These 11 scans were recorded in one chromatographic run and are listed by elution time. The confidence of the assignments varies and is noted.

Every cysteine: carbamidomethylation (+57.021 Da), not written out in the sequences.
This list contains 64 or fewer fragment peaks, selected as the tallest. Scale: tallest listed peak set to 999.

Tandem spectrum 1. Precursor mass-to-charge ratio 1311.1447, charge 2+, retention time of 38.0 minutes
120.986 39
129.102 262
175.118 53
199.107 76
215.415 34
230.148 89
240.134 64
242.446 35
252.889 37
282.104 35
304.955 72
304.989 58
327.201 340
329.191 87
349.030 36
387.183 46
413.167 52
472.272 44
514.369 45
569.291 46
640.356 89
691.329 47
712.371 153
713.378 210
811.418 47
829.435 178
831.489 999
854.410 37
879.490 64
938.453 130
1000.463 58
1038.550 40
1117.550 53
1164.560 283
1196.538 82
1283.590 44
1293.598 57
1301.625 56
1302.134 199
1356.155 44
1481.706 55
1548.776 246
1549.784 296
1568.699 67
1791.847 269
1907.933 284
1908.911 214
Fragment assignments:
* 175.118 = y1
* 329.191 = y3
* 712.371 = y7
* 713.378 = y7 isotope
* 811.418 = b8-H2O
* 829.435 = b8
* 938.453 = y9
* 1164.560 = y11
* 1293.598 = y12
* 1301.625 = precursor-H2O++
* 1302.134 = precursor-NH3++
* 1791.847 = y18
* 1908.911 = b19
Possible peptides:
  KDVSQGTLPSSGAVEPEPEPQGTPGR at M+1, 90%
PTMs: none
Chemical formula: C110H178N32O42
Matched intensity: 33%

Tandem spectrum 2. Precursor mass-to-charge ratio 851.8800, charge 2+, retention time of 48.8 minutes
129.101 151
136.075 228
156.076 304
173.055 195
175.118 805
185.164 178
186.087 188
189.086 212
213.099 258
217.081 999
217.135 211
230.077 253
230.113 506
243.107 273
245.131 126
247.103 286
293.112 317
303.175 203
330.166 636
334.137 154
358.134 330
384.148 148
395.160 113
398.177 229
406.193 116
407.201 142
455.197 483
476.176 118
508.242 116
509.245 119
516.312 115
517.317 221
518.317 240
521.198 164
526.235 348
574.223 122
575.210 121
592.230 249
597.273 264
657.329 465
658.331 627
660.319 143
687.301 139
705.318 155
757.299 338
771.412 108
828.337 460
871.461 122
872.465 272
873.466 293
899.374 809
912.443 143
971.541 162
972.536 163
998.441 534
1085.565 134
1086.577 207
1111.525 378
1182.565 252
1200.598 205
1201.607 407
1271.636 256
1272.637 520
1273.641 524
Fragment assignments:
* 136.075 = Y immonium
* 156.076 = y1
* 173.055 = b2
* 186.087 = internal-AGG
* 213.099 = y2
* 230.077 = b3
* 243.107 = internal-GGQ
* 358.134 = b4
* 398.177 = y4
* 455.197 = y5
* 521.198 = b5
* 526.235 = y6
* 574.223 = b6-H2O
* 575.210 = b6-NH3
* 592.230 = b6
* 597.273 = y7
* 687.301 = b7-H2O
* 705.318 = b7
* 757.299 = y8
* 828.337 = y9
* 899.374 = y10
* 998.441 = y11
* 1111.525 = y12
* 1182.565 = y13
Possible peptides:
  DGGQYALVAACAAGGQGH, 99%
PTMs: only the fixed ones
Chemical formula: C70H107N23O25S
Error: -4.4 ppm
Matched intensity: 39%

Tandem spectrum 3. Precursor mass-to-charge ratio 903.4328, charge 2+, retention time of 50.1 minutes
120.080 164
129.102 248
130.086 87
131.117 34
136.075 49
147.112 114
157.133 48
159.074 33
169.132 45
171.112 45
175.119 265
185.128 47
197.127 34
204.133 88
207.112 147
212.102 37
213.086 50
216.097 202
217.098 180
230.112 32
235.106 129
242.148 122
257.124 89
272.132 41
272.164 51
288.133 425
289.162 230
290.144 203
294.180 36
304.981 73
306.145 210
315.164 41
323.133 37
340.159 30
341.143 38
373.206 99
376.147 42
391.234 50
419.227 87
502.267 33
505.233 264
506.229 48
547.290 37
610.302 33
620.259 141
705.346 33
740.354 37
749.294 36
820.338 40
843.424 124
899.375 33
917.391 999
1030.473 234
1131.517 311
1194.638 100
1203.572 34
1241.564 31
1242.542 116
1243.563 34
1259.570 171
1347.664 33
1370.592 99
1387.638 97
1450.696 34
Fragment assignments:
* 120.080 = F immonium
* 157.133 = internal-AL-CO
* 159.074 = internal-SA
* 175.119 = y1
* 185.128 = internal-AL
* 207.112 = a2
* 212.102 = internal-QT-H2O
* 217.098 = b2-H2O
* 230.112 = internal-QT
* 235.106 = b2
* 242.148 = internal-LQ
* 257.124 = internal-QQ
* 272.132 = y2-NH3
* 288.133 = b3-H2O
* 289.162 = y2
* 306.145 = b3
* 391.234 = a4
* 419.227 = b4
* 505.233 = y4
* 547.290 = b5
* 620.259 = y5
* 749.294 = y6
* 820.338 = y7
* 899.375 = y8-H2O
* 917.391 = y8
* 1030.473 = y9
* 1131.517 = y10
* 1241.564 = y11-H2O
* 1242.542 = y11-NH3
* 1259.570 = y11
* 1387.638 = y12
Possible peptides:
  FSALQQTLPAEN(deam)TDNR, 95%
PTMs: deamidation on N12
Chemical formula: C76H120N22O29
Error: -4.5 ppm
Matched intensity: 68%

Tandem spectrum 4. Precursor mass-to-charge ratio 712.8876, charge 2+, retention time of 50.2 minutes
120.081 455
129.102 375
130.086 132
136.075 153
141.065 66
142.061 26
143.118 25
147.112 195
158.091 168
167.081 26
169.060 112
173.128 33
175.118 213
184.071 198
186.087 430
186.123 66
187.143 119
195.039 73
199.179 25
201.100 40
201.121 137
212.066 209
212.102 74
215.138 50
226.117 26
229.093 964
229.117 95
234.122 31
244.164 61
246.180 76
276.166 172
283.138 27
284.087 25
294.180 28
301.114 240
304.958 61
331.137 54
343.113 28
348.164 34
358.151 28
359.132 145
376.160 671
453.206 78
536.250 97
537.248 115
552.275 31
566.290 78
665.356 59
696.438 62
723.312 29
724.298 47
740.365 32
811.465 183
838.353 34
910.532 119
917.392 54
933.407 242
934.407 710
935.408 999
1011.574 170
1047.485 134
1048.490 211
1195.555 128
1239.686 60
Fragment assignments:
* 129.102 = y1-H2O
* 130.086 = y1-NH3
* 147.112 = y1
* 158.091 = a2
* 169.060 = b2-NH3
* 186.087 = b2
* 246.180 = y2
* 284.087 = b3-NH3
* 301.114 = b3
* 453.206 = internal-N(deam)SHL
* 696.438 = y6
* 811.465 = y7
* 910.532 = y8
* 1011.574 = y9
* 1239.686 = y11
Possible peptides:
  NADLTVN(deam)SHLIVK, 99%
PTMs: deamidation on N7
Chemical formula: C62H105N17O21
Error: -4.5 ppm
Matched intensity: 25%

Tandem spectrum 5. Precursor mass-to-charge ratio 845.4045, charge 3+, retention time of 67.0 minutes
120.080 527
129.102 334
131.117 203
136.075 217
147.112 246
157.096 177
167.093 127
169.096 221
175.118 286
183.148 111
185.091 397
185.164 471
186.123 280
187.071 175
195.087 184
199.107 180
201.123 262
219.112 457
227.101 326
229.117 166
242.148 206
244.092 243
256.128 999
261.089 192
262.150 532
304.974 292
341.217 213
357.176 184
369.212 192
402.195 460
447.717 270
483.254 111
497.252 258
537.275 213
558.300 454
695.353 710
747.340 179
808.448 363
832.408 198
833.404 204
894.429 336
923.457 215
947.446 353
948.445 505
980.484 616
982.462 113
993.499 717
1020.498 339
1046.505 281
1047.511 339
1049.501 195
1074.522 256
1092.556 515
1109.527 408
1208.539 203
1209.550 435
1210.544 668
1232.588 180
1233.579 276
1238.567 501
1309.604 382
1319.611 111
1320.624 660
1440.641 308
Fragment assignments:
* 242.148 = b2
* 402.195 = y5
* 447.717 = b8++
* 497.252 = b9++
* 537.275 = b5
* 558.300 = y6
* 695.353 = y7
* 894.429 = b8
* 923.457 = y9
* 980.484 = y10
* 993.499 = b9
* 1092.556 = b10
* 1109.527 = y11
* 1238.567 = y12
* 1309.604 = y13
* 1440.641 = y14
Possible peptides:
  LQGHTLEDVVMAEEGDIHRPGSAA at M+2, 99%
PTMs: none
Chemical formula: C106H170N32O38S
Matched intensity: 32%

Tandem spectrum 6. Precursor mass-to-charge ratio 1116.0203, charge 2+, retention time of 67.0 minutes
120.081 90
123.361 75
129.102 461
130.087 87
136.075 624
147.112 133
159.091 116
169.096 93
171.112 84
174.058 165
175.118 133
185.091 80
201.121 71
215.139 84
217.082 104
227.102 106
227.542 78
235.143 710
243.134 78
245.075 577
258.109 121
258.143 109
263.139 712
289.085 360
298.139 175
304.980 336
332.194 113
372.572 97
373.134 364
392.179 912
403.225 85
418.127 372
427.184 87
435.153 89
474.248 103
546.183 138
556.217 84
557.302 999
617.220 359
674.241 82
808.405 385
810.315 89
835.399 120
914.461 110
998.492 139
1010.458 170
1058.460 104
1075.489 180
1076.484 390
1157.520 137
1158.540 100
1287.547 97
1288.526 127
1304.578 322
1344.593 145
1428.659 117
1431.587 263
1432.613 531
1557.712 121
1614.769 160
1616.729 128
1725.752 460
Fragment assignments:
* 120.081 = F immonium
* 129.102 = y1-H2O
* 130.087 = y1-NH3
* 136.075 = Y immonium
* 147.112 = y1
* 235.143 = a2
* 263.139 = b2
* 298.139 = internal-PAE
* 392.179 = b3
* 835.399 = y8
* 1428.659 = y13
* 1557.712 = y14
* 1725.752 = y16
Possible peptides:
  YVELPAEEESTFSSATDLNK at M+1, 80%

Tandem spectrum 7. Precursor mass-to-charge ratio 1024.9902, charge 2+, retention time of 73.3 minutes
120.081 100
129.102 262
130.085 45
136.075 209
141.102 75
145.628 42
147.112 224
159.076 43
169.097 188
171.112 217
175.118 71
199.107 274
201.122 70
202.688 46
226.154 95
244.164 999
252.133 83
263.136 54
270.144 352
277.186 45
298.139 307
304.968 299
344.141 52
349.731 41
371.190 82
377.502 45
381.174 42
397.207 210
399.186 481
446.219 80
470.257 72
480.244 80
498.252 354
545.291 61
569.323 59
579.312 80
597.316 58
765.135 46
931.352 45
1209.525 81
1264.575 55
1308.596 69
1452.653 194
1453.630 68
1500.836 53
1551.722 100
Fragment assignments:
* 120.081 = F immonium
* 129.102 = y1-H2O
* 130.085 = y1-NH3
* 147.112 = y1
* 298.139 = y2
* 397.207 = y3
* 480.244 = y4-H2O
* 498.252 = y4
* 579.312 = y5-H2O
* 597.316 = y5
* 1452.653 = b12
* 1551.722 = b13
Possible peptides:
  KM(ox)VAFNNHIDHEVTVEK + a sodium ion in place of a proton (+21.982 Da) (site open), 40%

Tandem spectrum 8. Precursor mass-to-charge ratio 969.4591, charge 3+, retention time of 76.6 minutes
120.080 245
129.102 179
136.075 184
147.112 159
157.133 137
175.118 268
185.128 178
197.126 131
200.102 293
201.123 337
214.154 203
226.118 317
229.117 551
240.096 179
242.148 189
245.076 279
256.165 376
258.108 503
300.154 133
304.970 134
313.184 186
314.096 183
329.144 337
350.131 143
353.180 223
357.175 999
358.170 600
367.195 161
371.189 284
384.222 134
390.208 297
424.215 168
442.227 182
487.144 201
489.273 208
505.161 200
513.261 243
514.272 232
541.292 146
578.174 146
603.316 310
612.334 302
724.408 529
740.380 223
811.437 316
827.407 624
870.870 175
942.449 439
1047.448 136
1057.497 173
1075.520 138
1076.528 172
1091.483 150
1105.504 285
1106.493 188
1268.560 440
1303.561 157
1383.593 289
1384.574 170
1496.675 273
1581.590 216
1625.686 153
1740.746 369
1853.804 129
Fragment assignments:
* 136.075 = Y immonium
* 157.133 = internal-IA-CO
* 175.118 = y1
* 185.128 = internal-IA
* 200.102 = internal-AQ
* 201.123 = a2
* 214.154 = internal-QI-CO
* 229.117 = b2
* 240.096 = internal-EQ-H2O
* 242.148 = internal-QI
* 245.076 = internal-N(deam)E
* 256.165 = internal-IAA
* 258.108 = internal-EQ
* 313.184 = internal-QIA
* 329.144 = internal-AQE
* 353.180 = internal-EQI-H2O
* 357.175 = b3
* 371.189 = internal-EQI
* 384.222 = internal-QIAA
* 390.208 = y3
* 442.227 = internal-EQIA
* 489.273 = y4
* 541.292 = b5
* 603.316 = y5
* 612.334 = b6
* 740.380 = y6
* 827.407 = y7
* 870.870 = y14++
* 942.449 = y8
* 1047.448 = y17-NH3++
* 1091.483 = y18++
* 1105.504 = y9
* 1268.560 = y10
* 1383.593 = y11
* 1496.675 = y12
* 1740.746 = y14
* 1853.804 = y15
Possible peptides:
  VEQIAAIAQELN(deam)ELDYYDSHNVNTR, 40%

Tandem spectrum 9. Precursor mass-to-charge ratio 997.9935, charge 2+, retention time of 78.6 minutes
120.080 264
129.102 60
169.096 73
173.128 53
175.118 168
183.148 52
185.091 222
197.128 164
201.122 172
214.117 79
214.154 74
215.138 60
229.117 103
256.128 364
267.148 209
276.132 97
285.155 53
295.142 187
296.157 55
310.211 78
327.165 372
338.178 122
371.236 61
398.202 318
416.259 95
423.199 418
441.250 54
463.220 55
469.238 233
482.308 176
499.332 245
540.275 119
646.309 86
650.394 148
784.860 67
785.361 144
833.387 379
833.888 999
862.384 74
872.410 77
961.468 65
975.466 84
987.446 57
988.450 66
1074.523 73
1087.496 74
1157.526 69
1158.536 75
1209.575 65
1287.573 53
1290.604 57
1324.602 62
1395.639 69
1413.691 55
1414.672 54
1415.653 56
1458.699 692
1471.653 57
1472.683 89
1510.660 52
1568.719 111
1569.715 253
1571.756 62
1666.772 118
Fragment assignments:
* 120.080 = F immonium
* 175.118 = y1
* 256.128 = internal-PAS
* 267.148 = a2
* 295.142 = b2
* 416.259 = y3
* 423.199 = b3
* 646.309 = y5
* 862.384 = y7
* 975.466 = y8
* 1290.604 = y11
* 1458.699 = y13
Possible peptides:
  FFQIPASEVLTDDDLQR at M+1, 99%
PTMs: none
Chemical formula: C89H136N22O30
Matched intensity: 29%

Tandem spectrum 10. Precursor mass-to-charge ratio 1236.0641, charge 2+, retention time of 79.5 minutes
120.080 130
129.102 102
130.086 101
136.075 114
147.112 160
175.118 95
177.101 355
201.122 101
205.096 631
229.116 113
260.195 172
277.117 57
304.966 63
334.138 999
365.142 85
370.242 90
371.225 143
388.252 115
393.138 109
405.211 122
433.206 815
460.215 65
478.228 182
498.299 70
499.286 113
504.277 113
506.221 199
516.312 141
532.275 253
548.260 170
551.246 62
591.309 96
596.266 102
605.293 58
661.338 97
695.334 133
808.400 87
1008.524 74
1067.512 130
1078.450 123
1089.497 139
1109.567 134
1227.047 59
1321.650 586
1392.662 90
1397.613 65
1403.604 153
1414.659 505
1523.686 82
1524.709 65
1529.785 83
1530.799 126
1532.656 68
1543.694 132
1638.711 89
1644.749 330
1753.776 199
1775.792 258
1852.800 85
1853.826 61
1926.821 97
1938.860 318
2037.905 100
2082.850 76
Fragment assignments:
* 120.080 = F immonium
* 136.075 = Y immonium
* 175.118 = y1
* 201.122 = a2
* 229.116 = b2
* 393.138 = internal-N(deam)GGY
* 478.228 = a5
* 506.221 = b5
* 548.260 = y4
* 661.338 = y5
* 808.400 = y6
* 1008.524 = y8
* 1109.567 = y9
* 1227.047 = precursor-H2O++
* 1321.650 = y11
* 1523.686 = y13
* 1532.656 = b15-H2O
* 1638.711 = y14
* 1753.776 = y15
* 1852.800 = y16
* 2037.905 = b19
Possible peptides:
  LN(deam)GGYLVDDSDPDTSLFINVCR, 95%
PTMs: deamidation on N2
Chemical formula: C106H163N27O39S
Error: -7.5 ppm
Matched intensity: 27%

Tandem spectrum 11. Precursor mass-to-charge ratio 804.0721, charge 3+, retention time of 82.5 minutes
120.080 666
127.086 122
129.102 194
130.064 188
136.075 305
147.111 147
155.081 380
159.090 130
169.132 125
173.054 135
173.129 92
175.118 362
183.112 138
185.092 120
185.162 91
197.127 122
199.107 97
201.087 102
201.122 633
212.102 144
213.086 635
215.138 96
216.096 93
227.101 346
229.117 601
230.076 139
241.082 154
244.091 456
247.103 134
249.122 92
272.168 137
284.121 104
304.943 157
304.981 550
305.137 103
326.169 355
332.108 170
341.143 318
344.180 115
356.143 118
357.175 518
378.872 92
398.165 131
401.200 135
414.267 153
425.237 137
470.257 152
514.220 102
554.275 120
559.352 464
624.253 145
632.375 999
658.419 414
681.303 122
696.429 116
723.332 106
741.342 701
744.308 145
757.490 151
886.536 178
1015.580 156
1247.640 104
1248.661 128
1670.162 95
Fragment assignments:
* 175.118 = y1
* 201.122 = a2
* 229.117 = b2
* 326.169 = b3
* 356.143 = internal-PEE
* 425.237 = internal-VPDL
* 554.275 = b5
* 559.352 = y5
* 658.419 = y6
* 681.303 = internal-PDLPEE
* 757.490 = y7
* 886.536 = y8
* 1015.580 = y9
Possible peptides:
  EVPDLPEEPSETAEEVVTVALR at M+1, 90%
PTMs: none
Chemical formula: C104H169N25O40
Matched intensity: 26%

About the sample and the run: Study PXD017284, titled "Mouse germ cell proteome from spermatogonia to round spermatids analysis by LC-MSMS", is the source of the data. The sample was obtained from Mus musculus. Proteomic profiling of mouse male germ cells isolated at nine sub-stages of spermatogenesis, from spermatogonia through meiosis to round spermatids. Each sample's peptides were split into five high-pH fractions and each fraction was analysed three times. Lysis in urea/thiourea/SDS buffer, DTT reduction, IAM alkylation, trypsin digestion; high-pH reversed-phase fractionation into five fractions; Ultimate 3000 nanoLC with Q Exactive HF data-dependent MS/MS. The sample: material: male germ cells; fraction: fraction 1. Protein cleavage by trypsin. Acquisition details: instrument Q Exactive HF, fragmentation HCD.